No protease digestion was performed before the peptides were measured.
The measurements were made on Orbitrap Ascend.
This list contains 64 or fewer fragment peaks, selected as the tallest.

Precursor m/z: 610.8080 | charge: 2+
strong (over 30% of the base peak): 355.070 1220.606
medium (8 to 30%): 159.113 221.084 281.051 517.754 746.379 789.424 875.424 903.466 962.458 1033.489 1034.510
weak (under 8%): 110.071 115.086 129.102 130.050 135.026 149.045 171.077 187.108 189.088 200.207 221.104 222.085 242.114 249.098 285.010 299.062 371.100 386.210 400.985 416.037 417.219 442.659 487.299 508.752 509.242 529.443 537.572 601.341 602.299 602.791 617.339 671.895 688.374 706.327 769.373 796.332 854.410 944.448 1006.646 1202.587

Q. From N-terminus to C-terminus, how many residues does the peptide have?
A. The peptide is 11 residues long.

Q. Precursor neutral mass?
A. 1219.601 Da [(m/z − 1.00728) × 2].

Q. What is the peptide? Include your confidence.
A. SVMNTSNPRSK, 99%

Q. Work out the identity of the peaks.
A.
129.102 y1-H2O
159.113 a2
187.108 b2
386.210 y7-H2O++
487.299 y4
508.752 y9-H2O++
509.242 y9-NH3++
517.754 y9++
601.341 y5
602.299 precursor-NH3++
688.374 y6
789.424 y7
903.466 y8
1034.510 y9
1220.606 precursor
Another precursor seems to contribute: STASEETVQNR (2+), giving b2 189.088, y3 417.219, y5 617.339, y6 746.379, y7 875.424, y8 962.458, y9 1033.489